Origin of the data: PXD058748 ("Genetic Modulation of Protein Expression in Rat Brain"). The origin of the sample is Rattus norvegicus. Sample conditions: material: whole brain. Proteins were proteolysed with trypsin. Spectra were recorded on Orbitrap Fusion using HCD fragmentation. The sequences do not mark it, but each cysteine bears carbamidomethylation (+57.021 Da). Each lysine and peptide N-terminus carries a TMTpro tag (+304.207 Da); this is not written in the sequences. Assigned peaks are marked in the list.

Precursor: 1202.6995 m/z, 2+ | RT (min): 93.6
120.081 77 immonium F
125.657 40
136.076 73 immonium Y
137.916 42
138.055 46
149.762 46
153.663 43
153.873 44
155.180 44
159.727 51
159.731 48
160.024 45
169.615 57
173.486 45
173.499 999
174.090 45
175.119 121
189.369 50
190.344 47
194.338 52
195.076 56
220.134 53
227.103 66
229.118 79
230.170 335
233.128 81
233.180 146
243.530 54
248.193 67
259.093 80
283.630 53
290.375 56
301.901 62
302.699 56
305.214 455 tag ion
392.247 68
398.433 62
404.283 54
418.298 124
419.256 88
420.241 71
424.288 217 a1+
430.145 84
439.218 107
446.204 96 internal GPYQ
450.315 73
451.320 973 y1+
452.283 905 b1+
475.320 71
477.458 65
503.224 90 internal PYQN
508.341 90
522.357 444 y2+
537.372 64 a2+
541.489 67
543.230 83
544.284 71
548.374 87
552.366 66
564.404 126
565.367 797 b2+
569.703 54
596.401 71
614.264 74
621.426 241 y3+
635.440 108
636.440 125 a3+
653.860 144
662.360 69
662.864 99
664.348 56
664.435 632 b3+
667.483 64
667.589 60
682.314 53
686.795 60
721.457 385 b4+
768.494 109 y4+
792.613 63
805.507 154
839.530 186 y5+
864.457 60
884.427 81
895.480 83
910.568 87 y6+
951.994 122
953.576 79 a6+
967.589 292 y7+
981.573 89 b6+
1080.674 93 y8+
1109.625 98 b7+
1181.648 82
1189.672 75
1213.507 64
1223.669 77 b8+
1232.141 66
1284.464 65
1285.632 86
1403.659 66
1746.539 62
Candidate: FLVGPYQNTIGAAFVAK
Match probability: 99%
Chemical formula: C102[13C]14H180N22[15N]4O28; Calculated mass: 2403.3811 Da; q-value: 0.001; From protein: RAB24, member RAS oncogene family (Rab24, A0A096MKB0); Taxon: Rattus norvegicus; Observed mass: 2403.384 Da; Order not shown by the fragments: P5-Y6